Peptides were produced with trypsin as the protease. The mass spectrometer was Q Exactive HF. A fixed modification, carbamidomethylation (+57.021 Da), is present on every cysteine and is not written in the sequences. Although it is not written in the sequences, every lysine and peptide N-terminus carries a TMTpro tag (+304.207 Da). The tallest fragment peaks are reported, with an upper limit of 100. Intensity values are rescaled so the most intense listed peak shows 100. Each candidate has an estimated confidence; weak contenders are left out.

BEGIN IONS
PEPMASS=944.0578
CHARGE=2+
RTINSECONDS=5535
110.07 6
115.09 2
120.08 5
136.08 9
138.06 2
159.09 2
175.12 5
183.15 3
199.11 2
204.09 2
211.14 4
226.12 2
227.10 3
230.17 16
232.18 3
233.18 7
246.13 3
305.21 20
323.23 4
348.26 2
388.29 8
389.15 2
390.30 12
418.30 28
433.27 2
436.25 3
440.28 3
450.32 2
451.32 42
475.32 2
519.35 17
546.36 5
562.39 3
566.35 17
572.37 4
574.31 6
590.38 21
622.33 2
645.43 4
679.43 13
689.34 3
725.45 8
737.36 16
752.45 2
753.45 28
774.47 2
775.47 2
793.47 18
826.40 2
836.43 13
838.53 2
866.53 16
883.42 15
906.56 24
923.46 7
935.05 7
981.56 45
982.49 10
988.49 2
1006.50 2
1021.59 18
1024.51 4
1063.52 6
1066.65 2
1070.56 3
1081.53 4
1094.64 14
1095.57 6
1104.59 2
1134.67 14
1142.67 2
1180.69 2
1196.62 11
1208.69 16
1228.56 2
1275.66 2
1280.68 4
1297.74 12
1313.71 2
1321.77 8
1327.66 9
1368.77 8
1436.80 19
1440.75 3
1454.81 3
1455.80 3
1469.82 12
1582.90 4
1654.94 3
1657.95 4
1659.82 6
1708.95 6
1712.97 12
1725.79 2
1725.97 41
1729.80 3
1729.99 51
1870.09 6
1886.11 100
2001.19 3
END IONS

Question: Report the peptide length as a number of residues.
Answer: It contains 11 residues.

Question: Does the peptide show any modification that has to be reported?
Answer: None.

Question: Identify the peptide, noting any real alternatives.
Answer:
1. LTAYLDLNLDK 99%

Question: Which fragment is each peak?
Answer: 451.32 -> y1; 566.35 -> y2; 679.43 -> y3; 793.47 -> y4; 906.56 -> y5; 1021.59 -> y6; 1134.67 -> y7; 1297.74 -> y8; 1368.77 -> y9; 1469.82 -> y10; 418.30 -> b1; 519.35 -> b2; 590.38 -> b3; 753.45 -> b4; 866.53 -> b5; 981.56 -> b6; 1094.64 -> b7; 1208.69 -> b8; 1321.77 -> b9; 1436.80 -> b10; 775.47 -> y4-H2O; 572.37 -> b3-H2O; 390.30 -> a1; 562.39 -> a3; 725.45 -> a4; 838.53 -> a5; 1066.65 -> a7; 1180.69 -> a8; 935.05 -> precursor-H2O++; 136.08 -> immonium Y; 305.21 -> cleaved tag

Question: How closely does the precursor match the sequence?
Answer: A theoretical m/z of 944.0578 puts the error at 0.0 ppm.

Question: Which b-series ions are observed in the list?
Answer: b1, b2, b3, b4, b5, b6, b7, b8, b9 and b10.